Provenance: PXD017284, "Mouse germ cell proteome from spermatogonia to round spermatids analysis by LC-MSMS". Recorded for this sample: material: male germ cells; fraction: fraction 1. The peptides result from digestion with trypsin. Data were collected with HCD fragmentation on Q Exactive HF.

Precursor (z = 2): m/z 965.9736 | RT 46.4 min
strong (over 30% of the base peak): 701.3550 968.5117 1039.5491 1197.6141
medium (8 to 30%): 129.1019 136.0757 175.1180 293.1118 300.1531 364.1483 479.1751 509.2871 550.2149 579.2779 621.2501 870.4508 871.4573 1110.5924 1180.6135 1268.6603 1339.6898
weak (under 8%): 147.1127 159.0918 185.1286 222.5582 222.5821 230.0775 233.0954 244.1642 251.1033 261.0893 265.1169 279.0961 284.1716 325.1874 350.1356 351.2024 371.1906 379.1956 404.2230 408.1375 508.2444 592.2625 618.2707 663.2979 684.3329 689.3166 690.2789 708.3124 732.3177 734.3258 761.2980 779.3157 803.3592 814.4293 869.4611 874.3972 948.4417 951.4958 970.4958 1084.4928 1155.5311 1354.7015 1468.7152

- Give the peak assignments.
  175.12: y1, 404.22: y3, 701.36: y6, 814.43: y7, 871.46: y8, 968.51: y9, 1039.55: y10, 1110.59: y11, 1197.61: y12, 1268.66: y13, 1339.69: y14, 1468.72: y15, 185.13: b2, 300.15: b3, 592.26: b5, 663.30: b6, 734.33: b7, 684.33: y6-NH3, 951.50: y9-NH3, 803.36: b8-H2O, 874.40: b9-H2O, 251.10: int. DY-CO, 265.12: int. YE-CO, 279.10: int. DY, 293.11: int. YE, 350.14: int. ADY, 364.15: int. YEA, 408.14: int. DYE, 479.18: int. ADYE, 136.08: immonium Y

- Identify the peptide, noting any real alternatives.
  IADYEAASAAPGIPAEQTR, 99%

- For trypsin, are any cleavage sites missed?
  Count: 0.

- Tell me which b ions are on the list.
  b2, b3, b5, b6 and b7.